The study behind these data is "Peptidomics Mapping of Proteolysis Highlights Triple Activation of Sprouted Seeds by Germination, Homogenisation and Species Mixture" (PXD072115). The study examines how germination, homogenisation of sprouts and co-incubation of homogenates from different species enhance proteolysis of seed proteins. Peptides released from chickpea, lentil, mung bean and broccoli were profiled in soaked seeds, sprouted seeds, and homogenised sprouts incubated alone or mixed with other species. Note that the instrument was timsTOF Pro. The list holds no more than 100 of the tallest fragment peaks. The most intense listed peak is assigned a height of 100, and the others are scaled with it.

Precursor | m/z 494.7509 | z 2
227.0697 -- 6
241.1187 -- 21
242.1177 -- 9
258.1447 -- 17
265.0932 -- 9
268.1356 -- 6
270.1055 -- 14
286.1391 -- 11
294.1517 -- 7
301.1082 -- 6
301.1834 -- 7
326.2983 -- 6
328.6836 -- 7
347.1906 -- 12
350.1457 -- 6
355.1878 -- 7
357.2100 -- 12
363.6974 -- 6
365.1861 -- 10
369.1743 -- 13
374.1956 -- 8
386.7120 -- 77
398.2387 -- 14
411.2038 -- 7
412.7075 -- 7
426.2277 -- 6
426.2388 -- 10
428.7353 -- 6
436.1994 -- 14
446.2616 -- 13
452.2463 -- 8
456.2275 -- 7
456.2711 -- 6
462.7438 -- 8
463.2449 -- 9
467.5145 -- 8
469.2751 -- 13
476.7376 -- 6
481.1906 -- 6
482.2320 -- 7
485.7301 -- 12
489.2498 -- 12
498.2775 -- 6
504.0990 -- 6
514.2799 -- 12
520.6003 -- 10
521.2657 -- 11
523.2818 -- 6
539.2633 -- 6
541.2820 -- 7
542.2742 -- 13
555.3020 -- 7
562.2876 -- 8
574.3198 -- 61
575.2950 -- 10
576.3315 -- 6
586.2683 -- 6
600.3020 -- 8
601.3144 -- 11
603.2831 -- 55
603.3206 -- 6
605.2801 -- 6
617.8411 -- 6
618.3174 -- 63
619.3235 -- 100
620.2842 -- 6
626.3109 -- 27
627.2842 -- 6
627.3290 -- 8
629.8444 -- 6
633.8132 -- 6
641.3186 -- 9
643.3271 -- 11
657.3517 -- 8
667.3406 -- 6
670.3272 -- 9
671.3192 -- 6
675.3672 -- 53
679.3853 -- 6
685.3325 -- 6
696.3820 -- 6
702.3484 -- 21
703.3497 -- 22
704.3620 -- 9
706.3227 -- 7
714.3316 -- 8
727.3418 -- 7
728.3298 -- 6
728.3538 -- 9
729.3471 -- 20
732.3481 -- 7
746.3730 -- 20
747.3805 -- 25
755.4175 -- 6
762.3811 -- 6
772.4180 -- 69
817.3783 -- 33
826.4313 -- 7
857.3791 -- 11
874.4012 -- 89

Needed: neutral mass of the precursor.
Evaluating 2 × (m/z − 1.00728) gives 987.487 Da.

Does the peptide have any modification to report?
Negative.

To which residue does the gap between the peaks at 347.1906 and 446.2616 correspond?
That is a gap of 99.0710, so it matches valine (V) (residue mass 99.0684).

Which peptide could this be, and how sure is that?
DTPTGAVAEK
Estimated probability: 99%
Close rivals: -

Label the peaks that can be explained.
258.1447: y(2)-H2O
286.1391: a(3)
347.1906: y(3)
386.7120: y(8)²⁺
446.2616: y(4)
574.3198: y(6)
657.3517: y(7)-H2O
675.3672: y(7)
772.4180: y(8)